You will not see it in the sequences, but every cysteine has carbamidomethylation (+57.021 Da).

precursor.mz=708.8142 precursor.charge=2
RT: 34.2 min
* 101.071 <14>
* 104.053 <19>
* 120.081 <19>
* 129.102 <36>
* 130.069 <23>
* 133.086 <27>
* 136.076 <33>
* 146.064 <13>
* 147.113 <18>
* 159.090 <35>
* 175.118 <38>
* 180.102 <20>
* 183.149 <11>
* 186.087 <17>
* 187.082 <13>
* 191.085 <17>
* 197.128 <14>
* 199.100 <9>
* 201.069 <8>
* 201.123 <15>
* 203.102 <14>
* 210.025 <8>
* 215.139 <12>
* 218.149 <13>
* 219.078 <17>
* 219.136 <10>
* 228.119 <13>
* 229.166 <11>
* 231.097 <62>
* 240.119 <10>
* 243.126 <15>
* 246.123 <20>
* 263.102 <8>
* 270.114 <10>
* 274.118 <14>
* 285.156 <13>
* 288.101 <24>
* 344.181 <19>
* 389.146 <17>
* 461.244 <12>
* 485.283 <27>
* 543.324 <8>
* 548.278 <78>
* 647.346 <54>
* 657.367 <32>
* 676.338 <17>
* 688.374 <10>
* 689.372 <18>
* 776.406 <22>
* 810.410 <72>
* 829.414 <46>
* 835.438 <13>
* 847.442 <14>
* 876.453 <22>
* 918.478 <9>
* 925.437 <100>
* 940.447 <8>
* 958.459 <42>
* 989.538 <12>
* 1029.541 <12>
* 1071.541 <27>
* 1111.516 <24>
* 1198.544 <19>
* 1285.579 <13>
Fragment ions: 175.118 y1 +R | 461.244 y4 +TGQ | 548.278 y5 +S | 647.346 y6 +V | 810.410 y7 +Y | 925.437 y8 +D | 1111.516 y9 +W | 1198.544 y10 +S | 1285.579 y11 +S | 219.078 b2 +MS | 201.069 b2-H2O | 288.101 b3-H2O | 191.085 a2 | 389.146 internal SWD | 101.071 immonium Q | 104.053 immonium M | 136.076 immonium Y | 159.090 immonium W
Best candidate: MSSWDYVSTGQR
Probability correct: 99%
Next best: n/a
Mods: none; Elemental formula: C60H89N17O21S; Theoretical neutral mass: 1415.6140 Da; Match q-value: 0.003

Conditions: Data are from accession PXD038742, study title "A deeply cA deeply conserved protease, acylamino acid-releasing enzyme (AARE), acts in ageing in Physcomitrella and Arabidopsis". The sample: organism: Physcomitrella patens. Enzyme: trypsin. The instrument was Q Exactive.